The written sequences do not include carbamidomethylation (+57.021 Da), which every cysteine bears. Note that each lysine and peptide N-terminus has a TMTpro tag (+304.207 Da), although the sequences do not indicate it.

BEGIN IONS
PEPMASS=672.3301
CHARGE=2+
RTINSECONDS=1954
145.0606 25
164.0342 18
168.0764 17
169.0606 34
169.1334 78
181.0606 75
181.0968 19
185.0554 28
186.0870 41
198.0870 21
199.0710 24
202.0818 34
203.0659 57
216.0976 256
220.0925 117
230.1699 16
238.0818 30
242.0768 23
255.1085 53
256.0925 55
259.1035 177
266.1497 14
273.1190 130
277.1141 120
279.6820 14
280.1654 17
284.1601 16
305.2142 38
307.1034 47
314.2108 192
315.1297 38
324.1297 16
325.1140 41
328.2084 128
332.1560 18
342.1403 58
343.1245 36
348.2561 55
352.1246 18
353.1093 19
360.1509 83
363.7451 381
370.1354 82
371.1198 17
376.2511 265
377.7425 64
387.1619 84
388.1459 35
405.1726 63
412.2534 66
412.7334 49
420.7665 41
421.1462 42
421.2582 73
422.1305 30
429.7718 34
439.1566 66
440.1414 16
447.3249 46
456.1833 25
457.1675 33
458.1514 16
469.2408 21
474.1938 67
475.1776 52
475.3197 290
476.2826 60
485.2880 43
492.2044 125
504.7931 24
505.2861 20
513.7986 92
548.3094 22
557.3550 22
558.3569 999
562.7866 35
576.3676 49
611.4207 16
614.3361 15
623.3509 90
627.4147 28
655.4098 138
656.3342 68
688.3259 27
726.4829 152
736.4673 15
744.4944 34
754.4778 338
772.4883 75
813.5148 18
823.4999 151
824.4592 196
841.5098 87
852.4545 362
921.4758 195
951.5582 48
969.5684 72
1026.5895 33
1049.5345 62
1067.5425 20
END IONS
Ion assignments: 220.0925 (y2 +SN), 277.1141 (y3 +G), 405.1726 (y4 +Q), 492.2044 (y5 +S), 688.3259 (y7 +PV), 376.2511 (b1 +A), 475.3197 (b2 +V), 656.3342 (b3 +T(ph)), 852.4545 (b5 +PV), 1067.5425 (b7 +SQ), 202.0818 (y2-H2O), 203.0659 (y2-NH3), 259.1035 (y3-H2O), 387.1619 (y4-H2O), 388.1459 (y4-NH3), 474.1938 (y5-H2O), 475.1776 (y5-NH3), 558.3569 (b3-H3PO4), 655.4098 (b4-H3PO4), 754.4778 (b5-H3PO4), 841.5098 (b6-H3PO4), 921.4758 (b6-H2O), 969.5684 (b7-H3PO4), 1049.5345 (b7-H2O), 1026.5895 (b8-H3PO4), 348.2561 (a1), 447.3249 (a2), 824.4592 (a5), 145.0606 (internal GS), 186.0870 (internal QG), 198.0870 (internal SQ-H2O), 216.0976 (internal SQ), 255.1085 (internal SQG-H2O), 266.1497 (internal PVS-H2O), 273.1190 (internal SQG), 284.1601 (internal PVS), 360.1509 (internal SQGS), 469.2408 (internal PVSQG), 305.2142 (whole tag)
Match: AVT(ph)PVSQGSN (near certain)
Molecular formula: C47[13C]7H92N13[15N]2O22P; Theoretical neutral mass: 1342.6455 Da; Precursor mass error: +0.1 ppm; Bond coverage: 7 of 9; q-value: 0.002; From protein: B-cell CLL/lymphoma 9 protein (BCL9, O00512); Residues: 313-322; Taxon: Homo sapiens; Observed mass: 1342.646 Da; Cleavage: one end was not made by the enzyme; Order not fixed by the main ion series: P4-V5, S9-N10

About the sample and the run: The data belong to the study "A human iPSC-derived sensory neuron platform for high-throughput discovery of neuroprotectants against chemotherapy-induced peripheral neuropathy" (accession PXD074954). The sample is from Homo sapiens. Recorded for this sample: run type: fraction series; extract: Fe-NTA phosphopeptide enrichment; fraction: 19. The proteins were cleaved with trypsin. Fragmentation by HCD; spectra measured on Orbitrap Ascend.